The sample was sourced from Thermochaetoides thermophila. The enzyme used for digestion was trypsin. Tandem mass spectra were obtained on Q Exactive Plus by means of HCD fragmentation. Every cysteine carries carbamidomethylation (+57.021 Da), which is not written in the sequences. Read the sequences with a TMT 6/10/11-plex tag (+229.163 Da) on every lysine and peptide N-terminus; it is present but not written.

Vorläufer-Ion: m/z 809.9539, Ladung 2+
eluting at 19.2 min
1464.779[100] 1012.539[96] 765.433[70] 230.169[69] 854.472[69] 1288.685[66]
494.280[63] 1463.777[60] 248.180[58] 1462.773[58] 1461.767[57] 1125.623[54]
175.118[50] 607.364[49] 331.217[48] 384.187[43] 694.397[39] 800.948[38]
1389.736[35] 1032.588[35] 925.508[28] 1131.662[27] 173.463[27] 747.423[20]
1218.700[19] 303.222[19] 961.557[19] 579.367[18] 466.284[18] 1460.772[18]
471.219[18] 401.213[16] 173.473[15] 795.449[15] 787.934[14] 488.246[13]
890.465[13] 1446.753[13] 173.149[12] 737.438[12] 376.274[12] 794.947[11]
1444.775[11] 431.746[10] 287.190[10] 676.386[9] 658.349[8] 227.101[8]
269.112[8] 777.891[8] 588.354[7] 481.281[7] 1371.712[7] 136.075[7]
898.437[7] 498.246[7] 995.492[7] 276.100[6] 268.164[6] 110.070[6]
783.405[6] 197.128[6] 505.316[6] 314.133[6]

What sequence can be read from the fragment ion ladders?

Precursor at m/z 809.9539 and 2+, hence neutral mass 1617.893 Da.

y series, read from the C-terminus, starting from water plus a proton (19.018):
y1 175.118: +156.100 = R
y3 401.213: +226.095 = a gap (could be E + P, in either order)
y4 488.246: +87.033 = S
y6 658.349: +170.103 = a gap (could be A + V, or G + L/I, in either order)
y8 854.472: +196.123 = a gap (could be P + V, in either order)
y9 925.508: +71.036 = A
y10 1012.539: +87.031 = S
y11 1125.623: +113.084 = L/I
y12 1288.685: +163.062 = Y
Intact peptide (MH+) less the final y ion: 330.22 = T with the terminal +229.16

Beginning at a proton (1.007), read the b ions from the N-terminus:
b1 331.217: +330.210 = T with the terminal +229.16
b2 494.280: +163.063 = Y
b3 607.364: +113.084 = L/I
b4 694.397: +87.033 = S
b5 765.433: +71.036 = A
b7 961.557: +196.124 = a gap (could be P + V, in either order)
b8 1032.588: +71.031 = A
b9 1131.662: +99.074 = V
b10 1218.700: +87.038 = S
b 1444.775: +226.075 = a gap of unknown composition
From the last b ion up to MH+ less water: 156.11 = R

Partial sequence: TYLSA<196.124>AVS<226.075>R. L is written for L/I.

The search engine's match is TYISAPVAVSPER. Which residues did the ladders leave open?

The gap of 196.124 is PV, calculated 196.121.
The gap of 226.075 is PE, calculated 226.095.
Calculated mass 1617.893 Da; observed 1617.893 Da.

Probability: 99%
Explained peaks:
y1	175.118
y3	401.213
y4	488.246
y6	658.349
y8	854.472
y9	925.508
y10	1012.539
y11	1125.623
y12	1288.685
b1	331.217
b2	494.280
b3	607.364
b4	694.397
b5	765.433
b7	961.557
b8	1032.588
b9	1131.662
b10	1218.700
b12	1444.775
y3-NH3	384.187
y4-NH3	471.219
b4-H2O	676.386
b5-H2O	747.423
a1	303.222
a2	466.284
a3	579.367
a5	737.438
precursor-H2O^2	800.948
PV internal	197.128
PE internal	227.101
APV internal	268.164
SPE internal	314.133
Y immonium	136.075
whole tag	230.169